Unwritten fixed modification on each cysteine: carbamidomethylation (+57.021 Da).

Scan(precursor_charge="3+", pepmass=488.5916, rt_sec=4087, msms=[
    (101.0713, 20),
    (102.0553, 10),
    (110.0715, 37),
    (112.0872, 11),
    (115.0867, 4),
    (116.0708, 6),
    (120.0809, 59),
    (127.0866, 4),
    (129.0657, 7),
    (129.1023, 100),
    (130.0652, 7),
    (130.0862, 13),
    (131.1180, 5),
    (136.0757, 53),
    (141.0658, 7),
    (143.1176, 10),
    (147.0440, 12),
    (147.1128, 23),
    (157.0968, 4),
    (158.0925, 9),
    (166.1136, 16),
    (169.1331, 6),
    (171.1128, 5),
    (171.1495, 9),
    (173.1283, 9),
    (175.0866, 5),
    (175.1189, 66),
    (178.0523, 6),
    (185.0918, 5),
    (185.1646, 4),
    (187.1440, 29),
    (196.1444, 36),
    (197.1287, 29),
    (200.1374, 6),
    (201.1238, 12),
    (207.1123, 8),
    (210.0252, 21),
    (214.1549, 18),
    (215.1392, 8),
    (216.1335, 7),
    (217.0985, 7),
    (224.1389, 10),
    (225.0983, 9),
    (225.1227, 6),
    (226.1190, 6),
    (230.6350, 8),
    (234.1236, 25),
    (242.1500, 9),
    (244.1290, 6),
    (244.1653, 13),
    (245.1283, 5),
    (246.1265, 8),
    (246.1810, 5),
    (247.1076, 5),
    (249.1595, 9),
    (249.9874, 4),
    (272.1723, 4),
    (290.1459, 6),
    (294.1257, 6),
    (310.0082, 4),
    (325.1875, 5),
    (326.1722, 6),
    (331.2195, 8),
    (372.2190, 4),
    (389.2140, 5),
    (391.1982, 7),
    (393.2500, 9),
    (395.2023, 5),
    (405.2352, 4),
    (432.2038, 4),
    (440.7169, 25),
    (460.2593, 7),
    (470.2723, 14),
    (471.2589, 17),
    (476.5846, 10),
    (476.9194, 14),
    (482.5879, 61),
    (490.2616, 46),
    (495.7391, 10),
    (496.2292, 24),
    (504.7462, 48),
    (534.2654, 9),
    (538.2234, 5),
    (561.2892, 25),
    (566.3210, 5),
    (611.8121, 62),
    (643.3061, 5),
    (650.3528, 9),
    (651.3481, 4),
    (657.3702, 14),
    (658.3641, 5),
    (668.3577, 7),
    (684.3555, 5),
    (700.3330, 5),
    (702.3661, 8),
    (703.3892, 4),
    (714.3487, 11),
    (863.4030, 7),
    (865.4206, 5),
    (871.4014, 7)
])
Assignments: y1 +R (175.1189) | y2 +R (331.2195) | y2++ (166.1136) | y3 +E (460.2593) | y3++ (230.6350) | y6++ +YQE (440.7169) | y7++ +Q (504.7462) | y8++ +I (561.2892) | y9++ +T (611.8121) | y10++ +L (668.3577) | b2 +QL (242.1500) | y1-NH3 (158.0925) | y5-NH3 (700.3330) | y6-NH3 (863.4030) | y6-NH3++ (432.2038) | y7-H2O++ (495.7391) | y7-NH3++ (496.2292) | b2-H2O (224.1389) | b2-NH3 (225.1227) | b3-H2O (325.1875) | b3-NH3 (326.1722) | a1 (101.0713) | a2 (214.1549) | precursor-H2O+++ (482.5879) | Imm-E (102.0553) | Imm-R-NH3 (112.0872) | Imm-Y (136.0757)
Matches:
- QLTIQYQEERR (prob. 99%)
Formula: C62H102N20O21
Protein match: Tyrosine-protein phosphatase non-receptor type 7 (PTPN7, P35236)
Organism: Homo sapiens
Precursor neutral mass: 1462.753 Da
Stretches of unproven order: Y6-E8

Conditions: The analysed material came from Homo sapiens. Recorded for this sample: strain: primary erythroid progenitor (CFU-E) cells; material: whole cell lysate; clinical group: healthy donor; treatment: unstimulated, growth factor deprived; method: label-free LC-MS/MS, Q Exactive. The peptides come from proteins digested with trypsin. The data were collected using HCD fragmentation.